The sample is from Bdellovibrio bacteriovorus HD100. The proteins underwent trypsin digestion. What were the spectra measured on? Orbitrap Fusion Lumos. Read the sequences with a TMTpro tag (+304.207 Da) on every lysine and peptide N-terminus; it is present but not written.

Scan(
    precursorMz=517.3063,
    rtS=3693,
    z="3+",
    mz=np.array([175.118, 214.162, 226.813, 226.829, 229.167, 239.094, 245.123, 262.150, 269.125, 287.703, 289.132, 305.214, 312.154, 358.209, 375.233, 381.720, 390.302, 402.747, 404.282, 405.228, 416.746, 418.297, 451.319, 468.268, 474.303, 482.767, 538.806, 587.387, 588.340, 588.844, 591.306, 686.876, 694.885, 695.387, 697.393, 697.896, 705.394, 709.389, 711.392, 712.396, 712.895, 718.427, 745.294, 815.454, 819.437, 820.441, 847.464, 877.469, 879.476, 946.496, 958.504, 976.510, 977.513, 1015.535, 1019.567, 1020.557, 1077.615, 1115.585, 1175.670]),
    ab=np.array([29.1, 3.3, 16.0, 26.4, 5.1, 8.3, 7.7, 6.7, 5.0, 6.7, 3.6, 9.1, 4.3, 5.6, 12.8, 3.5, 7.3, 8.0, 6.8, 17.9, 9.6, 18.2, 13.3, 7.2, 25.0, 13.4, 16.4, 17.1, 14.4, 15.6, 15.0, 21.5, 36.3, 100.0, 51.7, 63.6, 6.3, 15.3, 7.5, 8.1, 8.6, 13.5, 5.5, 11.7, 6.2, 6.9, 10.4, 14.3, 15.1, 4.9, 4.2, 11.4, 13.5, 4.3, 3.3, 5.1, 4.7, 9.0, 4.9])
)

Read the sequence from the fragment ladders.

Precursor m/z = 517.3063, charge = 3+, neutral mass = 1548.897 Da.

y ions in order from the C-terminus, measured from water plus a proton (19.018):
y1 175.118: +156.100 = R
y2 262.150: +87.032 = S
y3 375.233: +113.083 = L/I
y4 474.303: +99.070 = V
y5 587.387: +113.084 = L/I
y6 718.427: +131.040 = M
y7 847.464: +129.037 = E
y8 976.510: +129.046 = E
Spacing between the final y ion and MH+: 573.39 = a gap that fits L/I + R, after taking off the terminal +304.21 (order open)

Beginning at a proton (1.007), read the b ions from the N-terminus:
b1 418.297: +417.290 = L/I with the terminal +304.21
b? 1175.670: +757.373 = a stretch of undetermined residues
Step from the last b ion to MH+ less water: 356.22 = a stretch of undetermined residues

Given the precursor mass, the b ion at 418.297 and the y ion at 976.510 break bonds that are 156.10 apart: R

matched_peptide = IREEMIVISR; calculated_mass = 1548.898 Da. Caveat: nothing in these steps tells L from I.

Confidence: 99%
Matched peaks: 175.118 y1, 474.303 y4, 418.297 b1, 587.387 y5, 538.806 b6^2, 588.844 b7^2 iso1, 588.340 b7^2, 718.427 y6, 977.513 y8 iso1, 375.233 y3, 815.454 b4-NH3, 976.510 y8, 847.464 y7, 416.746 b4^2, 305.214 tag ion, 1115.585 y9-NH3, 245.123 y2-NH3, 390.302 a1, 287.703 b2^2, 262.150 y2, 358.209 y3-NH3, 946.496 b5-NH3, 1175.670 b7, 958.504 y8-H2O